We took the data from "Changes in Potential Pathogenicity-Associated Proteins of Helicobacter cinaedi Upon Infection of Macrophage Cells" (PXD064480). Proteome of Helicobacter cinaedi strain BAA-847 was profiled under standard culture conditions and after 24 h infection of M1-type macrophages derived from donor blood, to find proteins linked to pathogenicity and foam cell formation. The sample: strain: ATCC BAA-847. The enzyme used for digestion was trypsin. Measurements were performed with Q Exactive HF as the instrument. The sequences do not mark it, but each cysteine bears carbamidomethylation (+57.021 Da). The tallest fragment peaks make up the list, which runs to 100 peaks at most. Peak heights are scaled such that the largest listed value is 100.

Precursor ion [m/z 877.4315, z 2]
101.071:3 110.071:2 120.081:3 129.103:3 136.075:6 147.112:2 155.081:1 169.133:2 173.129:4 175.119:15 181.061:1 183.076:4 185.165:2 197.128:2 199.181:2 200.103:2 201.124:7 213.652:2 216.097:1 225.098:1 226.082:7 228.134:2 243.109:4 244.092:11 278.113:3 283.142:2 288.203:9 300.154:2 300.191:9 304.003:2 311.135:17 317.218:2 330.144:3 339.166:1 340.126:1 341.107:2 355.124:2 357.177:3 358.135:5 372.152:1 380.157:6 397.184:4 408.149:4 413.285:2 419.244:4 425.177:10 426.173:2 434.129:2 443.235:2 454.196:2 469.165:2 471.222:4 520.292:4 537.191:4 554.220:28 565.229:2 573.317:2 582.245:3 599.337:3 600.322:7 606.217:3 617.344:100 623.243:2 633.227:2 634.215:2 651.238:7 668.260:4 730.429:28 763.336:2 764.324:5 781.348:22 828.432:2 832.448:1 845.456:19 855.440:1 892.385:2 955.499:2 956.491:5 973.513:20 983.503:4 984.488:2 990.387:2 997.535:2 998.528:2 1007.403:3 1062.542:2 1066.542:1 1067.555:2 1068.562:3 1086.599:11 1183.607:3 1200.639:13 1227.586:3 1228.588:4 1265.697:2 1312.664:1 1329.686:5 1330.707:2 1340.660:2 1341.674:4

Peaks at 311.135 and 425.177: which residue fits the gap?
Gap of 114.042 observed, consistent with residue mass 114.043 for asparagine (N).

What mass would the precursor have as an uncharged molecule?
The value is 1752.848 Da, the product of (m/z − 1.00728) and 2.

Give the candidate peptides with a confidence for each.
(pyro)-QAQNENLQDIPTMIR
Reliability: very strong, 99%

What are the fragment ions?
101.071 (imm(Q)) | 155.081 (a2+) | 175.119 (y1+) | 183.076 (b2+) | 200.103 (AQ internal) | 216.097 (NE-CO internal) | 226.082 (NE-H2O internal) | 228.134 (NL internal) | 243.109 (QN internal) | 244.092 (NE internal) | 283.142 (a3+) | 288.203 (y2+) | 311.135 (b3+) | 339.166 (ENL-H2O internal) | 340.126 (NEN-H2O internal) | 357.177 (ENL internal) | 358.135 (NEN internal) | 372.152 (QNE internal) | 397.184 (a4+) | 408.149 (b4-NH3+) | 419.244 (y3+) | 425.177 (b4+) | 443.235 (IPTM internal) | 471.222 (NENL internal) | 520.292 (y4+) | 537.191 (b5-NH3+) | 554.220 (b5+) | 599.337 (y5-H2O+) | 600.322 (y5-NH3+) | 617.344 (y5+) | 651.238 (b6-NH3+) | 668.260 (b6+) | 730.429 (y6+) | 763.336 (b7-H2O+) | 764.324 (b7-NH3+) | 781.348 (b7+) | 828.432 (y7-NH3+) | 845.456 (y7+) | 892.385 (b8-NH3+) | 955.499 (y8-H2O+) | 956.491 (y8-NH3+) | 973.513 (y8+) | 1007.403 (b9-NH3+) | 1086.599 (y9+) | 1183.607 (y10-NH3+) | 1200.639 (y10+) | 1312.664 (y11-NH3+) | 1329.686 (y11+)

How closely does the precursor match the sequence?
Since the calculated m/z is 877.4305, the error works out to +1.1 ppm.

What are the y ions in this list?
y1, y2, y3, y4, y5, y6, y7, y8, y9, y10 and y11.

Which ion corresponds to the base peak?
m/z 617.344: y5+, the last 5 residues (PTMIR), charge 1+.